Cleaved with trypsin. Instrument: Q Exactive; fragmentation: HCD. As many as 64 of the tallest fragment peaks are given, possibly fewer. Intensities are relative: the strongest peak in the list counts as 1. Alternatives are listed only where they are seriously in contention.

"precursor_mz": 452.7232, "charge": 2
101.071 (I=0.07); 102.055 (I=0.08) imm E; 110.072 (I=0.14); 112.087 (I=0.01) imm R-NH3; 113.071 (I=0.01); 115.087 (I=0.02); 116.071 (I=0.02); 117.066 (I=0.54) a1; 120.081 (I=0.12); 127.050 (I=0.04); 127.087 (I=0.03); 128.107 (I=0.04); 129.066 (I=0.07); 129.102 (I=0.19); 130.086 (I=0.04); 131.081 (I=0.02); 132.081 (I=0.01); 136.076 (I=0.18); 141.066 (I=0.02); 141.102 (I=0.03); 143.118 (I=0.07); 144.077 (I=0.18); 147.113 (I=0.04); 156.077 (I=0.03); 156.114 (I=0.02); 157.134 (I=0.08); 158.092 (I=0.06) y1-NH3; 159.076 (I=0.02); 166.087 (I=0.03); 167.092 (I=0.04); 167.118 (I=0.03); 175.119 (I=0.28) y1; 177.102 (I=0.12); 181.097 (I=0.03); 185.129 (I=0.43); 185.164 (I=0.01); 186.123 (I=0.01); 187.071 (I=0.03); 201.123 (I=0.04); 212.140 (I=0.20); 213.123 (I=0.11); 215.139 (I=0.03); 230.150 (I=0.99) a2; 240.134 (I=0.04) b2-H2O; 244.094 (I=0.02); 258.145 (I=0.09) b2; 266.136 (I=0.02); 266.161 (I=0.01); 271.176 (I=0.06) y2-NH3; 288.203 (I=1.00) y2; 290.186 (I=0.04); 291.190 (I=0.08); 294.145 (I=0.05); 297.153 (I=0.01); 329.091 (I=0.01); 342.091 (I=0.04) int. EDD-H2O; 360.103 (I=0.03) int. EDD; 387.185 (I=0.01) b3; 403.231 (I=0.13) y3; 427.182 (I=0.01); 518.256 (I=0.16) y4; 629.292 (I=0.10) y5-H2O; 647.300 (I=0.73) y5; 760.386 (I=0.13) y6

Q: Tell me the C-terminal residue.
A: Arginine, symbol R.

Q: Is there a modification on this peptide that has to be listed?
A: Yes. On the peptide: carbamidomethylation on the N-terminus.

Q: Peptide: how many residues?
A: 7 residues long.

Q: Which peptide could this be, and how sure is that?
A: (cam)-SLEDDIR, 90%

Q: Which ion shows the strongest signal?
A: Identity of m/z 288.203: y2 - the last 2 residues (IR), charge 1+.